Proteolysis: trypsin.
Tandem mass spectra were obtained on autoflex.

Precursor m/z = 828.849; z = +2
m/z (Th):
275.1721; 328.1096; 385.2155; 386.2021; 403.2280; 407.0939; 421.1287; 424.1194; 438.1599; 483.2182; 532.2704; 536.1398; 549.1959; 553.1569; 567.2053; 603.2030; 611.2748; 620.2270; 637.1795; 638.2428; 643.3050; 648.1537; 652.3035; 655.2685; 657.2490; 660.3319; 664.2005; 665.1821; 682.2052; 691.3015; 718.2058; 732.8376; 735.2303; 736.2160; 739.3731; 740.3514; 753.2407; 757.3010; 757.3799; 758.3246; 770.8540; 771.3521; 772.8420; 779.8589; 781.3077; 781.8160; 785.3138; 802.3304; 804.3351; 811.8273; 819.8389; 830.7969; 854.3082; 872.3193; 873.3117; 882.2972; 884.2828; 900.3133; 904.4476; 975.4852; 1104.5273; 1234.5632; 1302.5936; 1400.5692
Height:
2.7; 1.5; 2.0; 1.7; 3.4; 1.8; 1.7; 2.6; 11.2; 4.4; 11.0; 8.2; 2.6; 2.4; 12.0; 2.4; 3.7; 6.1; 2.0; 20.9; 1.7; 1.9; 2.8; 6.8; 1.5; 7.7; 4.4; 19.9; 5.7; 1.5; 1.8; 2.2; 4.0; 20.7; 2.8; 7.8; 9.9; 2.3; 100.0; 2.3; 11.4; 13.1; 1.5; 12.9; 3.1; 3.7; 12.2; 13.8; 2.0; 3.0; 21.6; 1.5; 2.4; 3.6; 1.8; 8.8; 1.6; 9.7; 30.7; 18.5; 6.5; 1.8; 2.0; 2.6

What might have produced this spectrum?
QQS[Phospho]EEAFPQEQQK - secure, 99%

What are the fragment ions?
y2+	275.17
y3-H2O+	385.22
y3-NH3+	386.20
y3+	403.23
b3-NH3+	407.09
b3+	424.12
internal PQEQ	483.22
y4+	532.27
b4-NH3+	536.14
internal PQEQQ	611.27
y5-NH3+	643.31
b6-H3PO4+	655.27
y5+	660.33
b5-H2O+	664.20
b5-NH3+	665.18
b5+	682.21
b6-H2O+	735.23
b6-NH3+	736.22
y6-H2O+	739.37
y6-NH3+	740.35
b6+	753.24
y6+	757.38
precursor-H3PO4++	779.86
b7-H3PO4+	802.33
precursor-H2O++	819.84
a7+	872.32
b7-H2O+	882.30
b7+	900.31
y7+	904.45
y8+	975.49
y9+	1104.53
y11-H3PO4+	1302.59
y11+	1400.57

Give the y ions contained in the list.
y2, y3, y4, y5, y6, y7, y8, y9 and y11.

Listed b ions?
b3, b5, b6 and b7.

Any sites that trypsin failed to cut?
None present.

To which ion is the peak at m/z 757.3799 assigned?
The m/z 757.3799 peak is y6+, meaning the last 6 residues (PQEQQK), charge 1+.